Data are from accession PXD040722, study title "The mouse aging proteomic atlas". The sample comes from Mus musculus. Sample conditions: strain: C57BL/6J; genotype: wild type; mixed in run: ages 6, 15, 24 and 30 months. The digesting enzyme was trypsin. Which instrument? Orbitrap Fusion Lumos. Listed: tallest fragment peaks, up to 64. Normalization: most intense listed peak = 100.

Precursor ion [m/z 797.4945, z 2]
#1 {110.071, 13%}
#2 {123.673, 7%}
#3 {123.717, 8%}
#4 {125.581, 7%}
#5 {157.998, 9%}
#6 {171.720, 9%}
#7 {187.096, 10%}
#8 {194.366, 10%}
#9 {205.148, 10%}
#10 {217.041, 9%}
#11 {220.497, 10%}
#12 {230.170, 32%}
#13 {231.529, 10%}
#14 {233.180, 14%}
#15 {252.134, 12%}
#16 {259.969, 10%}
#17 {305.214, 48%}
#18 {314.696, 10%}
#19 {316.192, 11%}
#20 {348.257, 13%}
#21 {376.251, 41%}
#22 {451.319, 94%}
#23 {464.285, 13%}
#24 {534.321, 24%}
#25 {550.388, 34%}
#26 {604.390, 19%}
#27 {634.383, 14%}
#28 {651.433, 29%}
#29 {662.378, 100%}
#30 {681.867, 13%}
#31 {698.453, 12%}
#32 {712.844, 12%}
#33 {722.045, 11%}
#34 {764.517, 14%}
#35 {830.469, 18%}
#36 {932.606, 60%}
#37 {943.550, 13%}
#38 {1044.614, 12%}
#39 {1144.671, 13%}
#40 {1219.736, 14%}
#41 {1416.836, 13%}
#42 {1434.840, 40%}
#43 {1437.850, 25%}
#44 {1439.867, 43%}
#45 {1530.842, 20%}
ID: [+304.2071]-ASAQPALTVK[+304.2071] (secure, 99%)
Molecular formula: C59[13C]14H126N14[15N]4O20; Calculated monoisotopic mass: 1592.9747 Da; Precursor mass error: -0.2 ppm; Bond coverage: 7 of 9; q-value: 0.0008
Fragment annotation: 662.378: b4, 451.319: y1, 932.606: y6, 305.214: cleaved tag, 376.251: b1, 550.388: y2, 651.433: y3, 534.321: b3, 830.469: b6, 634.383: a4, 764.517: y4, 943.550: b7, 348.257: a1